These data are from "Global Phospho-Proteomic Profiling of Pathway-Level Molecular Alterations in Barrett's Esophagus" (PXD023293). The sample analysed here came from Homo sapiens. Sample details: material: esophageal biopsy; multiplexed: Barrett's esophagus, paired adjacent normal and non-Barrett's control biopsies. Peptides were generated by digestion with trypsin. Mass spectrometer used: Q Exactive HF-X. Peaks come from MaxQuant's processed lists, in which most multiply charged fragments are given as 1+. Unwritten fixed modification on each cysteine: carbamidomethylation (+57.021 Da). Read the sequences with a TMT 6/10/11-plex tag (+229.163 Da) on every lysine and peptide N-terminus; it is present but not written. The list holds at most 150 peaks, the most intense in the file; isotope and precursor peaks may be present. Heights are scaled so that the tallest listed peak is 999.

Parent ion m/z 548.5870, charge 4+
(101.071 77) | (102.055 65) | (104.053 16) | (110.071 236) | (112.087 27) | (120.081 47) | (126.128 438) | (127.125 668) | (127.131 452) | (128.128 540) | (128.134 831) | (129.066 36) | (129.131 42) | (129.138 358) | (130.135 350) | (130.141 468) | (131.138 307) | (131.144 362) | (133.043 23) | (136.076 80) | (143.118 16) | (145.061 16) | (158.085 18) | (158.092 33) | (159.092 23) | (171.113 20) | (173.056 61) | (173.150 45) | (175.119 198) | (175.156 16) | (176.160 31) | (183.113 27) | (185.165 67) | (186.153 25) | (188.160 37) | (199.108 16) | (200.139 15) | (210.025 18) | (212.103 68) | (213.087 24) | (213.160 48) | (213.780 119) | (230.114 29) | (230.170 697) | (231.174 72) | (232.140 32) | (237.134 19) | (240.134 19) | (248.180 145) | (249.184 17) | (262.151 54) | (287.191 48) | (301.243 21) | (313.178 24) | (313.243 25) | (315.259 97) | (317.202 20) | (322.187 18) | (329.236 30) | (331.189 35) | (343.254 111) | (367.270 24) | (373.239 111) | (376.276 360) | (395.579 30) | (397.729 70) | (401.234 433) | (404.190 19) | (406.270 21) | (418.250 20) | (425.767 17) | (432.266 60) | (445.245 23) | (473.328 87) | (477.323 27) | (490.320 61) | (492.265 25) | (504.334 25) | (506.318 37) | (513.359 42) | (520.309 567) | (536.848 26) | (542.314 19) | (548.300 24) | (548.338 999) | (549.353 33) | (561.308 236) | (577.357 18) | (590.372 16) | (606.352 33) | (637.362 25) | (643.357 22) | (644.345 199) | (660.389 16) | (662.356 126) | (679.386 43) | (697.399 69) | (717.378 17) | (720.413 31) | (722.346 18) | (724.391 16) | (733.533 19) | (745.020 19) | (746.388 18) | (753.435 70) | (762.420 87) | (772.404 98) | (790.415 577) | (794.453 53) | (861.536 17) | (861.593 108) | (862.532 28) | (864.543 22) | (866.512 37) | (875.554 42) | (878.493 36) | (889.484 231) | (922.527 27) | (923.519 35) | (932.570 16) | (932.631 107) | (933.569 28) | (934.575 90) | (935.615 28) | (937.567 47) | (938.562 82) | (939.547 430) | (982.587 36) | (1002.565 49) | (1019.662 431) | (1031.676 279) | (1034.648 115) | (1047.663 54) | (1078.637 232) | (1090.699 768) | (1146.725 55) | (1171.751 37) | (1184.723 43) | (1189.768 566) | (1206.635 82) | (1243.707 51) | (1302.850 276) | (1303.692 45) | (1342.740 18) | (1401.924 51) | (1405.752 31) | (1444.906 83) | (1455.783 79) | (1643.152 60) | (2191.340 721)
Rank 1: TTETQVLVASAQKK (confidence 99%)
Molecular formula: C88[13C]12H174N21[15N]3O29 | Calculated monoisotopic mass: 2190.3192 Da | Error: -0.1 ppm | Share of listed intensity explained: 60% | Bond coverage: 12 of 13 | Precursor neutral mass: 2190.319 Da | Order not fixed by the main ion series: T1-T2
Matched peaks: [(101.071, "imm. Q"), (102.055, "imm. E"), (126.128, "tag reporter"), (127.125, "tag reporter"), (127.131, "tag reporter"), (128.128, "tag reporter"), (128.134, "tag reporter"), (129.131, "tag reporter"), (129.138, "tag reporter"), (130.135, "tag reporter"), (130.141, "tag reporter"), (131.138, "tag reporter"), (131.144, "tag reporter"), (212.103, "int. ASA-H2O"), (230.114, "int. ASA"), (230.170, "whole tag"), (231.174, "whole tag M+1"), (367.270, "y2(2+)"), (376.276, "y1"), (432.266, "b2"), (536.848, "y6-H2O(2+)"), (561.308, "b3"), (644.345, "b4-H2O"), (662.356, "b4"), (733.533, "y2"), (762.420, "a5"), (772.404, "b5-H2O"), (790.415, "b5"), (861.593, "y3"), (889.484, "b6"), (932.631, "y4"), (1002.565, "b7"), (1019.662, "y5"), (1090.699, "y6"), (1171.751, "y7-H2O"), (1189.768, "y7"), (1302.850, "y8"), (1401.924, "y9"), (2191.340, "precursor")]